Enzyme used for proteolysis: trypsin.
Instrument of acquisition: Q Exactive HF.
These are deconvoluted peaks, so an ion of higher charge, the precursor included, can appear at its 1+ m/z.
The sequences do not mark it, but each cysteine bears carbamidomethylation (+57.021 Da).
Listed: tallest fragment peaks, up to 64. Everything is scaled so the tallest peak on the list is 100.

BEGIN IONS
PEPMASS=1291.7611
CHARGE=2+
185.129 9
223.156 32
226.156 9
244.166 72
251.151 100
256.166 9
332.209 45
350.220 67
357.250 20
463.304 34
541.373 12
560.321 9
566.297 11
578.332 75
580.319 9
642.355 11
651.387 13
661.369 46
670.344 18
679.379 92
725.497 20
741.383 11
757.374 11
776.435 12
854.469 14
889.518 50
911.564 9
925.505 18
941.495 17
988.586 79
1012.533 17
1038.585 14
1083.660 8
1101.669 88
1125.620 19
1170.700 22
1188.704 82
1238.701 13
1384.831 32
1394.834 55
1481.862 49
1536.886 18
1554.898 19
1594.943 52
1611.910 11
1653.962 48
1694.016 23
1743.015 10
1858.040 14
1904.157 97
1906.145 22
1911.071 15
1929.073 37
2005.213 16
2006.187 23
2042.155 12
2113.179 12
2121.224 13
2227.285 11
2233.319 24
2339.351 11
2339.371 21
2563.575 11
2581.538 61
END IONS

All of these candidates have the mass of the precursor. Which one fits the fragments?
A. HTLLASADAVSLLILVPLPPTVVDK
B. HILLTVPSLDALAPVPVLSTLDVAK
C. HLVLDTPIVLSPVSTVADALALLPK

C: HLVLDTPIVLSPVSTVADALALLPK.

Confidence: confident, 99%
Ions assigned: b_2 at 251.151, y_19 at 1904.157, b_6 at 679.379, b_10 at 1101.669, b_11 at 1188.704, b_9 at 988.586, b_5 at 578.332, y_2 at 244.166, b_3 at 350.220, y_14 at 1394.834, y_16 at 1594.943, b_8 at 889.518, y_15 at 1481.862, b_16-H2O at 1653.962, b_6-H2O at 661.369, b_3-H2O at 332.209, b_19 at 1929.073, b_4 at 463.304, a_2 at 223.156, b_13 at 1384.831, y_22 at 2233.319, y_17 at 1694.016, b_11-H2O at 1170.700, y_7 at 725.497, y_3 at 357.250, b_15-H2O at 1554.898, y_20 at 2005.213, b_19-H2O at 1911.071, b_18 at 1858.040, a_6 at 651.387, y_5 at 541.373, b_7 at 776.435, b_21 at 2113.179, b_20 at 2042.155, b_23 at 2339.351, b_17 at 1743.015, internal-AL at 185.129, y_9 at 911.564, b_5-H2O at 560.321, y_2-H2O at 226.156, internal-ALA at 256.166, b_10-H2O at 1083.660